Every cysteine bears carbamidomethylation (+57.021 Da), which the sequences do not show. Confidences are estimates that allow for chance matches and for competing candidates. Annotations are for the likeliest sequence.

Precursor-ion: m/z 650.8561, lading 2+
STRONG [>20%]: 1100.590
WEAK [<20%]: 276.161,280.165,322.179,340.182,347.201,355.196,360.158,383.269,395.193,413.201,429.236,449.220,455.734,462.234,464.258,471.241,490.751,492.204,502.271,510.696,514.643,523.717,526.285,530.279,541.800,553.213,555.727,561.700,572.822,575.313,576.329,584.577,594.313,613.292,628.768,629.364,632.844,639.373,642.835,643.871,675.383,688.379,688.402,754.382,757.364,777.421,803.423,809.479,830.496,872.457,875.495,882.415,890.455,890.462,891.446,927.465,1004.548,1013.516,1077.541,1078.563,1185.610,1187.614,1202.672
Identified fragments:
y2 +TR: 276.16
y3 +A: 347.20
y4 +D: 462.23
y5 +L: 575.31
y6 +I: 688.40
y7 +D: 803.42
y8 +S: 890.46
y9 2+ +L: 502.27
y10 +P: 1100.59
y11 +S: 1187.61
y11 2+: 594.31
y10-H2O 2+: 541.80
b3-H2O: 280.17
internal PLSD: 413.20
internal PLSDI: 526.29
Ranked matches:
#1 LSPLSDILDATR: 0.99
PTMs: none
Error: -4.4 ppm
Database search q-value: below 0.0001
Source protein: MerR-family transcriptional regulator (CCNA_02822, A0A0H3CAT0)
Organism: Caulobacter vibrioides
Measured neutral mass: 1299.698 Da
Order not fixed by the main ion series: T11-R12

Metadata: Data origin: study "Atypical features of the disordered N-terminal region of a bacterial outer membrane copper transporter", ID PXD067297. The sample is from Caulobacter vibrioides NA1000. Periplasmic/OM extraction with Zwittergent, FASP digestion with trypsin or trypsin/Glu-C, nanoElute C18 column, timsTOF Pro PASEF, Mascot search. Sample conditions: strain: NA1000; medium: PYE. The protease here was trypsin. Measurements were performed with timsTOF Pro as the instrument.